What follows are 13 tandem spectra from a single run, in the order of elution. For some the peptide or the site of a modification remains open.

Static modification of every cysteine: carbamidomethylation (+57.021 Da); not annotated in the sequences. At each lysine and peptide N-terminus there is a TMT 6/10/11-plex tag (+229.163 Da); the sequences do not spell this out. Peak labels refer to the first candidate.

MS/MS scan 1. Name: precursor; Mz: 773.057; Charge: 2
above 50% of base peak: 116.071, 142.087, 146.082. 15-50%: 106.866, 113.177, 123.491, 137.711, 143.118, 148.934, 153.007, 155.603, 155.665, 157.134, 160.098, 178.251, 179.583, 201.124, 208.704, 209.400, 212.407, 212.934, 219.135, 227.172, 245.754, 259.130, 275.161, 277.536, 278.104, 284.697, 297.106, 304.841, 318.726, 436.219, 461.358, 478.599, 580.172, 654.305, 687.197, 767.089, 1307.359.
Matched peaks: -
Potential peptides: no reliable match

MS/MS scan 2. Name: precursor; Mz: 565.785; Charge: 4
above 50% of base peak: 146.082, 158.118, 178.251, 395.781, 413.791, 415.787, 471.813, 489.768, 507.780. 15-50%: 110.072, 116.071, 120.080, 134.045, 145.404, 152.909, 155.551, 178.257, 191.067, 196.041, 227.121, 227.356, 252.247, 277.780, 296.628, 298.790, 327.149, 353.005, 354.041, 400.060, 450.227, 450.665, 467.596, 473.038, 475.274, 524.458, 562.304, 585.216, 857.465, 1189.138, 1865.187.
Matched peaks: -
Potential peptides: unknown

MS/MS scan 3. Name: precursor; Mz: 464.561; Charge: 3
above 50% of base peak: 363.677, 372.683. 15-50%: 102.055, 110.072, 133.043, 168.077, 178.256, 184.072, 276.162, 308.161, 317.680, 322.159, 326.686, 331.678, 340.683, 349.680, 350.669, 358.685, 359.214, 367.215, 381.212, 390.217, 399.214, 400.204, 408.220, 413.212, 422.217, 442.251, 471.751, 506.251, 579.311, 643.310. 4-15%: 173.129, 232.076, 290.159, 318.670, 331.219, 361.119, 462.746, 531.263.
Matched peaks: -
Potential peptides: no reliable match

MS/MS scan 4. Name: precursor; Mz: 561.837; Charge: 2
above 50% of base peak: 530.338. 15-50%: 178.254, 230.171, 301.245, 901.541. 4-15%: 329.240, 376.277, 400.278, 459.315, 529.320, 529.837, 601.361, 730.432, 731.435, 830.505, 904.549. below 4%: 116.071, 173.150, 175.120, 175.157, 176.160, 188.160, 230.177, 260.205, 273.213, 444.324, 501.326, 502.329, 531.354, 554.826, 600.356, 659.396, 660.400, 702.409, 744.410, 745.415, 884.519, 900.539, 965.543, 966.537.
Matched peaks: -
Potential peptides: no confident match

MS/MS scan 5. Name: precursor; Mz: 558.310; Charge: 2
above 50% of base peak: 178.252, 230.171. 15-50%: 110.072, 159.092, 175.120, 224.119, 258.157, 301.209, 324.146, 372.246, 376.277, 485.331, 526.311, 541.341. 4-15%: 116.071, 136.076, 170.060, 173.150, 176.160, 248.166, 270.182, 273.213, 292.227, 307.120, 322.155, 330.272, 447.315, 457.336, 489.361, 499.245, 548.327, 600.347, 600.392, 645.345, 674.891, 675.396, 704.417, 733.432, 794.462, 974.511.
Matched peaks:
175.120 → y1+ +R
322.155 → y2+ +M(+15.99)
301.209 → b1+ +A
372.246 → b2+ +A
485.331 → b3+ +I
794.462 → b6+ +PPD
258.157 → y2-CH4SO+
273.213 → a1+
457.336 → a3+
526.311 → prec-CH4SO++
230.171 → tag ion
Potential peptides:
  AAIPPDM(+15.99)R (likely)

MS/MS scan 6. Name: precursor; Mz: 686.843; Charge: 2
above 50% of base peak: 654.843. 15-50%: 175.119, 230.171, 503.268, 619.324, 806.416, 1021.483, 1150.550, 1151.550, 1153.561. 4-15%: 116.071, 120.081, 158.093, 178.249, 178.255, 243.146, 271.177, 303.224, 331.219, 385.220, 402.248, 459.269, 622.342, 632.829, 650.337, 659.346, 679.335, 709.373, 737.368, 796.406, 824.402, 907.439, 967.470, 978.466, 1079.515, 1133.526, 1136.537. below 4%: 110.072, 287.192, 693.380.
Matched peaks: -
Potential peptides: unknown

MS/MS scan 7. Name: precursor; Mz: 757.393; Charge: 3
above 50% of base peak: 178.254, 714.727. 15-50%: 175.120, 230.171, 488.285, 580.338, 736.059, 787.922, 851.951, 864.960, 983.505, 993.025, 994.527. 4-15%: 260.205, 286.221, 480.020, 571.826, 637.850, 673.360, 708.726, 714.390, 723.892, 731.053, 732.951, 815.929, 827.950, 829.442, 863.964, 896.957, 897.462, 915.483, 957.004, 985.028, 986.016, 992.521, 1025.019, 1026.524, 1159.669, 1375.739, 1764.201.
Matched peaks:
175.120 → y1+ +R
488.285 → y4+ +AIE
1159.669 → y8+
580.338 → y8++
637.850 → y9++ +D
1375.739 → y10+ +T
723.892 → y11++ +A
787.922 → y13++ +GA
896.957 → y15++ +AM(+15.99)
571.826 → y8-NH3++
864.960 → y15-CH4SO++
736.059 → prec-CH4SO+++
230.171 → tag ion
897.462 → y15++ M+1
Potential peptides:
  M(+15.99)TAM(+15.99)GAATDNAKEAIER (confident)

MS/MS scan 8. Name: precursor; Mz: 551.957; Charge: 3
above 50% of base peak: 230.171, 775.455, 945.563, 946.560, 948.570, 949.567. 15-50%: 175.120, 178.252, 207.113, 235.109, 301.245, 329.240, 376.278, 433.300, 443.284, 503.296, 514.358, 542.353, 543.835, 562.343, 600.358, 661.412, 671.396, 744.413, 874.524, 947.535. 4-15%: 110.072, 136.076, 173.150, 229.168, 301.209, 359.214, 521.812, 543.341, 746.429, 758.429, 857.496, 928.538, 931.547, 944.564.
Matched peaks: -
Potential peptides: no peptide assigned

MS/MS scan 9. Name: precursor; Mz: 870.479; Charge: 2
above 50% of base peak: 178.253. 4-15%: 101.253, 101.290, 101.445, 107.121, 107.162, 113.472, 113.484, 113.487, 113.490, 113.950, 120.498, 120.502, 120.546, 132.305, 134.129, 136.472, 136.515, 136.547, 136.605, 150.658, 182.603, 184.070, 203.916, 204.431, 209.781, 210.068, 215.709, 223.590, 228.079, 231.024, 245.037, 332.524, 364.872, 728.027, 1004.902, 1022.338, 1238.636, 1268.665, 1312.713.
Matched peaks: -
Potential peptides: no reliable match

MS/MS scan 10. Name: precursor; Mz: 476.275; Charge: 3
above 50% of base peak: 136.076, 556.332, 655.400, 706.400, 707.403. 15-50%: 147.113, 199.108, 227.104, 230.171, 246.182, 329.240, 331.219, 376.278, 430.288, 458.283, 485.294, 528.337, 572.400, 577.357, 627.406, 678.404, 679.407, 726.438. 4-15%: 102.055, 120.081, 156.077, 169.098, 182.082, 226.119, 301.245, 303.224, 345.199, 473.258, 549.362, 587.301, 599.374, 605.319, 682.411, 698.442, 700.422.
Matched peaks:
376.278 → y1+ +K
572.400 → y3+ +PV
345.199 → b1+ +D
458.283 → b2+ +I
605.319 → b3+ +M(+15.99)
430.288 → a2+
136.076 → Y immonium
230.171 → tag ion
Potential peptides:
  DIM(+15.99)SYPVK (possible)

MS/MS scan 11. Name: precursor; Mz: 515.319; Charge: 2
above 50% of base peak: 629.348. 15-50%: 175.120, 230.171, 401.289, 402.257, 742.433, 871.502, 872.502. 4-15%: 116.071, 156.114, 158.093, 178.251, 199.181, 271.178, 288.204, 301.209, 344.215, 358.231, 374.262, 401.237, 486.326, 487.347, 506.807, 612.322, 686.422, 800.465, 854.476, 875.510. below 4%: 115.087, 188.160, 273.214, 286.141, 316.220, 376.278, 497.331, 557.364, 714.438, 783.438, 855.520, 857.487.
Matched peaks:
175.120 → y1+ +R
288.204 → y2+ +I
401.289 → y3+ +I
686.422 → y6+ +GID
344.215 → b1+ +N
401.237 → b2+ +G
629.348 → b4+ +ID
742.433 → b5+ +I
855.520 → b6+ +I
158.093 → y1-NH3+
271.178 → y2-NH3+
612.322 → b4-NH3+
316.220 → a1+
486.326 → a3+
714.438 → a5+
506.807 → prec-NH3++
286.141 → int(GID)
230.171 → tag ion
Potential peptides:
  NGIDIIR (likely)

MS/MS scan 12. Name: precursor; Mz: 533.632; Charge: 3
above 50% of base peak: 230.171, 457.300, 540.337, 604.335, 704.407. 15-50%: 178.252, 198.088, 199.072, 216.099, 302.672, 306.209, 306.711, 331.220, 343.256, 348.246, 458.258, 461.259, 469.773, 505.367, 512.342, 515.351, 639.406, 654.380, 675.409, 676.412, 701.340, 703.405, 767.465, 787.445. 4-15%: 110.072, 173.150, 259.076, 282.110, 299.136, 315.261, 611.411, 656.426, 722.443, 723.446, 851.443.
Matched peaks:
701.340 → y5+
656.426 → b4+
767.465 → b5-H2O+
110.072 → H immonium
230.171 → tag ion
Potential peptides:
  AILEELPEHYR (possible)

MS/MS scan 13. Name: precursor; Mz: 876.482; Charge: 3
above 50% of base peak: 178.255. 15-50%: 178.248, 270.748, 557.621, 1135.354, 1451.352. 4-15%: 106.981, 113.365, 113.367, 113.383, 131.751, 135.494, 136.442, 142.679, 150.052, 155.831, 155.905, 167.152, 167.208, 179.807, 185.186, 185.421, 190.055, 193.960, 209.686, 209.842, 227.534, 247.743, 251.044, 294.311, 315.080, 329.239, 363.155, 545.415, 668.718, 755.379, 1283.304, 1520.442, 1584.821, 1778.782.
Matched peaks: -
Potential peptides: none found

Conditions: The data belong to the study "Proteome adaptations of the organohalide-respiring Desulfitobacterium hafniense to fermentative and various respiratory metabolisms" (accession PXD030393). Sample species: Desulfitobacterium hafniense DCB-2. Recorded for this sample: strain: DCB-2; material: cells; extract: OFF-Gel peptide fraction; fraction: 03. Proteins were subjected to digestion with trypsin. These are HCD spectra acquired on Orbitrap Fusion Lumos.